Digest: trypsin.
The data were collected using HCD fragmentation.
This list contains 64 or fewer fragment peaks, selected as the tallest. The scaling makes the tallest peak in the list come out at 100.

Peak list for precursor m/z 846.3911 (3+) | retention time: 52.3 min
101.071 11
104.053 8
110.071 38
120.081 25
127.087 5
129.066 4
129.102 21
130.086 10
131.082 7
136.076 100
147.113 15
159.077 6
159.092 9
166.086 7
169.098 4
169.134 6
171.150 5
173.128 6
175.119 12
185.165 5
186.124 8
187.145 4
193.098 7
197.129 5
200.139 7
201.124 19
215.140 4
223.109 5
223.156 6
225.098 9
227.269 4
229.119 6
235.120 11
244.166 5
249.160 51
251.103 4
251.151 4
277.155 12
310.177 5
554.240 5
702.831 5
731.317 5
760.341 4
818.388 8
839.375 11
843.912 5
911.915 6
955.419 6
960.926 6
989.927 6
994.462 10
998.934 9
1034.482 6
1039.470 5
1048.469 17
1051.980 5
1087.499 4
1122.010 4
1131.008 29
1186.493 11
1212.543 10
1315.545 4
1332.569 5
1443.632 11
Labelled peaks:
ion	m/z
y1	166.09
y7	818.39
y14 2+	843.91
y16 2+	994.46
y17 2+	1051.98
y18 2+	1087.50
y19 2+	1131.01
y20 2+	1212.54
b2	277.16
y19-H2O 2+	1122.01
a2	249.16
internal SA-CO	131.08
internal SA	159.08
internal YS-CO	223.11
internal HS	225.10
internal PH	235.12
internal YS	251.10
internal PHSTM	554.24
immonium M	104.05
immonium H	110.07
immonium F	120.08
immonium Y	136.08
immonium W	159.09
Best hit: LYSADWDRPWGDEKPHSTMVF (prob. 0.90)
Mods: none | Elemental formula: C116H161N29O34S | Calculated mass: 2536.1481 Da | Precursor error: +1.3 ppm | Backbone bonds with an ion: 8 of 20 | Specificity: one end was not made by the enzyme | Residues whose order the peaks leave open: W6-D7, R8-K14, P15-V20